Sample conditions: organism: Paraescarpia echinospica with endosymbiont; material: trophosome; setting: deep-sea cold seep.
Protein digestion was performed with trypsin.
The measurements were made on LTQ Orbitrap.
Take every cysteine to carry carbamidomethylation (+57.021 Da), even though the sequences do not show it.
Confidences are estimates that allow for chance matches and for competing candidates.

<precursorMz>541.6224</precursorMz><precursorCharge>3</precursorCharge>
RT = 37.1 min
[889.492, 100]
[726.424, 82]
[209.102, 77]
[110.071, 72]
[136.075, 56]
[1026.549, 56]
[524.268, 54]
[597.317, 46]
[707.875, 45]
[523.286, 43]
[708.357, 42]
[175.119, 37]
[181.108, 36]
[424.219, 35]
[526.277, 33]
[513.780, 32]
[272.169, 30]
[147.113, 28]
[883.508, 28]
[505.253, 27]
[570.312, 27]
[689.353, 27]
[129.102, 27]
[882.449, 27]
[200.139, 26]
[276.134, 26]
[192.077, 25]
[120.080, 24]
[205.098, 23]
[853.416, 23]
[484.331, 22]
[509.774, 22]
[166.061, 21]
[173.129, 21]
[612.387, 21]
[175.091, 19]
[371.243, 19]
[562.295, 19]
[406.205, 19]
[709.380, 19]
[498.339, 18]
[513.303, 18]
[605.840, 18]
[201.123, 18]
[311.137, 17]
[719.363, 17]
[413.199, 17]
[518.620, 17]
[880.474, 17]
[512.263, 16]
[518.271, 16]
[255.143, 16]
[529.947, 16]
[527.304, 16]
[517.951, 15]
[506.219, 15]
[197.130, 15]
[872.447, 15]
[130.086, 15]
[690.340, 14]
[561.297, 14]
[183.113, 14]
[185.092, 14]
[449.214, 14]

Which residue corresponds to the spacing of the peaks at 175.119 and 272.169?
That is a gap of 97.050, so it matches proline (P) (residue mass 97.053).

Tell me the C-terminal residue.
That is arginine (R).

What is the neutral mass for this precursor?
Evaluating 3 × (m/z − 1.00728) gives 1621.845 Da.

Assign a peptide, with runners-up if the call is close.
1. AHGFAIHYNQIVPR: near certain

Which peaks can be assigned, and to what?
imm. H 110.071
imm. F 120.080
imm. Y 136.075
y_1 175.119
a_2 181.108
int VP 197.130
int GF 205.098
b_2 209.102
y_2-NH3 255.143
y_2 272.169
int GFA 276.134
y_3 371.243
b_4 413.199
b_8++ 449.214
y_4 484.331
y_8++ 513.780
y_9++ 570.312
b_6 597.317
y_10++ 605.840
y_5 612.387
y_12++ 707.875
y_6 726.424
y_7-NH3 872.447
y_7 889.492
y_8 1026.549

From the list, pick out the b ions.
b2, b4, b6 and b8.